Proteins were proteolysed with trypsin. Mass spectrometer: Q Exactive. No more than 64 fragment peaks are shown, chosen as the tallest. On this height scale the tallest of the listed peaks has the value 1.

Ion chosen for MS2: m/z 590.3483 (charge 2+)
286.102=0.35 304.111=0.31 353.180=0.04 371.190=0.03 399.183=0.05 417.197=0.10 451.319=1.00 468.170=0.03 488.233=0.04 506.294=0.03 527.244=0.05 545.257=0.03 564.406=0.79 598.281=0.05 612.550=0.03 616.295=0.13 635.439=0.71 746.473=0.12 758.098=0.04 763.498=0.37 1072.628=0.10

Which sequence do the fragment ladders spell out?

Converting the precursor at m/z 590.3483 (2+) to neutral mass gives 1178.682 Da.

y series, read from the C-terminus, starting from water plus a proton (19.018):
y1 451.319: +432.301 = K(+304.21)
y2 564.406: +113.087 = L/I
y3 635.439: +71.033 = A
y4 763.498: +128.059 = Q
The last y ion falls 416.19 short of MH+, which corresponds to unidentified residues

b ions in order from the N-terminus, measured from a proton (1.007):
b 304.111: +303.104 = unidentified residues
b 417.197: +113.086 = L/I
b 545.257: +128.060 = Q
b 616.295: +71.038 = A
Going from the last b ion to the whole peptide (MH+ minus water): 545.38 = possibly K(+304.21) + L/I

Putting the steps together: [303.104]LQALK(+304.21). This is not a full sequence. L = Leu or Ile.

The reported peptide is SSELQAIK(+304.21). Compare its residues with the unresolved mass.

- SSE: calculated 303.107, observed 303.104
The whole peptide comes to 1178.683 Da, against 1178.682 measured.

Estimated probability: 99%
Identified fragments:
286.102  b3-18
304.111  b3
353.180  int(ELQ-18)
371.190  int(ELQ)
399.183  b4-18
417.197  b4
451.319  y1
527.244  b5-18
545.257  b5
564.406  y2
598.281  b6-18
616.295  b6
635.439  y3
746.473  y4-17
763.498  y4